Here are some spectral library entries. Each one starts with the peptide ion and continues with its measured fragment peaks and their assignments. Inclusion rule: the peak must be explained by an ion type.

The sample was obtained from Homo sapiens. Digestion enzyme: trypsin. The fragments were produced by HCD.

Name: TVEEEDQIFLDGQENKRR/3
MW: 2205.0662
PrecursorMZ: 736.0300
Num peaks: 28
101.072 15 immonium Q
102.056 10 immonium E
120.081 11 immonium F
173.129 100 a2
175.119 25 y1
201.124 22 b2
241.081 6 int. EE-H2O
244.093 7 int. DQ
259.093 6 int. EE
312.155 5 b3-H2O
444.245 24 y7^2+
558.298 4 y9^2+
631.835 7 y10^2+
632.335 8 y10^2+ 13C
688.378 4 y11^2+
688.878 4 y11^2+ 13C
743.889 8 y12-NH3^2+
752.407 11 y12^2+
801.401 8 y13-NH3^2+
809.924 6 y13^2+
810.420 9 y13^2+ 13C
870.459 6 y7-NH3
874.444 7 y14^2+
887.485 15 y7
938.961 6 y15^2+
985.487 5 y8-NH3
994.484 8 y16-H2O^2+
1003.487 15 y16^2+
Estimated probability: 99%

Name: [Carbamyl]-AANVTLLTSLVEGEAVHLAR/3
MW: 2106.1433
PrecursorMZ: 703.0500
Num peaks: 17
175.118 34 y1
186.087 50 b2
300.128 61 b3
315.165 9 int. NVT
328.222 14 int. TLL
399.192 9 b4
496.297 28 y4
595.359 13 y5
641.354 10 y18^3+
666.400 32 y6
852.472 75 y8
854.986 11 y16^2+
981.508 100 y9
1080.575 89 y10
1193.657 15 y11
1280.697 30 y12
1381.743 14 y13
Estimated probability: 99%